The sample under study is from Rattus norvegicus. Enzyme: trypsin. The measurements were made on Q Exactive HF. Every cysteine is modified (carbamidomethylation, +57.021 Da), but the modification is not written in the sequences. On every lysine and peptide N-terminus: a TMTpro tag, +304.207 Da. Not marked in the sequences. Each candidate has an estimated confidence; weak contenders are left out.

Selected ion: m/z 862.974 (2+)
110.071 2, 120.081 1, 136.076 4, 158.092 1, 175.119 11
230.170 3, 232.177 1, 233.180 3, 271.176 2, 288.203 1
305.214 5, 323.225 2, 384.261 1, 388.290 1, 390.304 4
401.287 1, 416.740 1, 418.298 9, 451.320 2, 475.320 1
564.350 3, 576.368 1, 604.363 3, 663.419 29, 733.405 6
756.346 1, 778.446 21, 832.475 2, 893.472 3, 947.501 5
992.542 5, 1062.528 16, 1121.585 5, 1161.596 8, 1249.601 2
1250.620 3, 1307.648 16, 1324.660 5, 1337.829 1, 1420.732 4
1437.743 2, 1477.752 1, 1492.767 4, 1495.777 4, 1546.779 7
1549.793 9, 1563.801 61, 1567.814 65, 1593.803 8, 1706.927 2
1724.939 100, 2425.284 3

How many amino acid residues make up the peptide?
12 residues long.

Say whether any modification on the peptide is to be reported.
Nope.

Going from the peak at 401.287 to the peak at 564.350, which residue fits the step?
Gap 163.063: tyrosine (Y), residue mass 163.063.

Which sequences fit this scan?
LGEEVDDVYLIR [high, 99%]

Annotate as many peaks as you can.
y1: 175.119
y2: 288.203
y3: 401.287
y4: 564.350
y5: 663.419
y6: 778.446
y7: 893.472
y8: 992.542
y9: 1121.585
y10: 1250.620
y11: 1307.648
b1: 418.298
b2: 475.320
b3: 604.363
b4: 733.405
b5: 832.475
b6: 947.501
b7: 1062.528
b8: 1161.596
b9: 1324.660
b10: 1437.743
y1-NH3: 158.092
y2-NH3: 271.176
y3-NH3: 384.261
a1: 390.304
a3: 576.368
p: 1724.939
Y immonium: 136.076
cleaved tag: 305.214

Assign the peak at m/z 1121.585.
Identity of m/z 1121.585: y9 - the last 9 residues (EVDDVYLIR), charge 1+.

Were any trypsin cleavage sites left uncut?
No missed sites.

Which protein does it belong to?
G-rich sequence factor 1 (Grsf1, A0A8I6G4I5), residues 287 to 298.